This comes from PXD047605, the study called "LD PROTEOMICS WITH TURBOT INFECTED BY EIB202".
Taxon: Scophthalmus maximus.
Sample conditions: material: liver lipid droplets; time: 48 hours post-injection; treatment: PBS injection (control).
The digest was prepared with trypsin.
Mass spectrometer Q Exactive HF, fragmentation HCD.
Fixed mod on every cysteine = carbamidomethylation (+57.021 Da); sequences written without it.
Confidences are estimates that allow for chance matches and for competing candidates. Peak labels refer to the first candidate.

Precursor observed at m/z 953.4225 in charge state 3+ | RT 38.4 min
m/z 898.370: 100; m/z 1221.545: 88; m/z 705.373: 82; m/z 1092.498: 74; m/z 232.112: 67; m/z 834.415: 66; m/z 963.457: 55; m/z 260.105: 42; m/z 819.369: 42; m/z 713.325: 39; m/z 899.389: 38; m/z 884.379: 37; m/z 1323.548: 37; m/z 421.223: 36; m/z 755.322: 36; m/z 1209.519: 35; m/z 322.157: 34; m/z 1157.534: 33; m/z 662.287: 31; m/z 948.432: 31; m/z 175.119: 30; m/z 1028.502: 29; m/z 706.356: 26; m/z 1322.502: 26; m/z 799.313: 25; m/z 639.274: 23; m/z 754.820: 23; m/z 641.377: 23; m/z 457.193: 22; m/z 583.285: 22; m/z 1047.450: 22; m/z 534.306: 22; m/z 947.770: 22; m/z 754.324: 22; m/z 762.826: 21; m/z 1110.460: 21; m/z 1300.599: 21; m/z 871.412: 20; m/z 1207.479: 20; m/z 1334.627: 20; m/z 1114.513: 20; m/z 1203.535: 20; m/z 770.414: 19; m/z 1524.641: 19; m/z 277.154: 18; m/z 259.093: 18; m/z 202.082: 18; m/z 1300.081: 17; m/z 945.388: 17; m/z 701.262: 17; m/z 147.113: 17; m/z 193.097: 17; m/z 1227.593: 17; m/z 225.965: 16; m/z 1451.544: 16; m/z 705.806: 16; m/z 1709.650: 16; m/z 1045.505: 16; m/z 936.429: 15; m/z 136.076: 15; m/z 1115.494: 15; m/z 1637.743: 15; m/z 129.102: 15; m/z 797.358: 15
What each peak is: 175.119 [y1 +R] | 322.157 [y2 +M[+15.9949]] | 421.223 [y3 +V] | 534.306 [y4 +L] | 705.373 [y6 +GN] | 834.415 [y7 +E] | 963.457 [y8 +E] | 1092.498 [y9 +E] | 1221.545 [y10 +E] | 1334.627 [y11 +L] | 1300.081 [y23^2] | 260.105 [b2 +CV] | 799.313 [b7] | 898.370 [b8 +V] | 1110.460 [b10 +PD] | 1209.519 [b11 +V] | 1323.548 [b12 +N] | 662.287 [b12^2] | 705.806 [b13^2 +S] | 1524.641 [b14 +N] | 762.826 [b14^2] | 1637.743 [b15 +L] | 819.369 [b15^2] | 641.377 [y6-CH4SO] | 770.414 [y7-CH4SO] | 1028.502 [y9-CH4SO] | 1203.535 [y10-H2O] | 754.324 [b14-NH3^2] | 232.112 [a2] | 202.082 [int. NS] | 259.093 [int. EE] | 754.820 [b14-NH3^2 iso1] | 755.322 [b14-NH3^2 iso2]
Peptide matches:
1. CVSEADHVPDVNSNLEEEEGNLVM[+15.9949]R: 99%
PTMs: oxidation on M24 | Theoretical neutral mass: 2857.2495 Da | Share of listed intensity explained: 64% | Cleavages seen: 17 of 24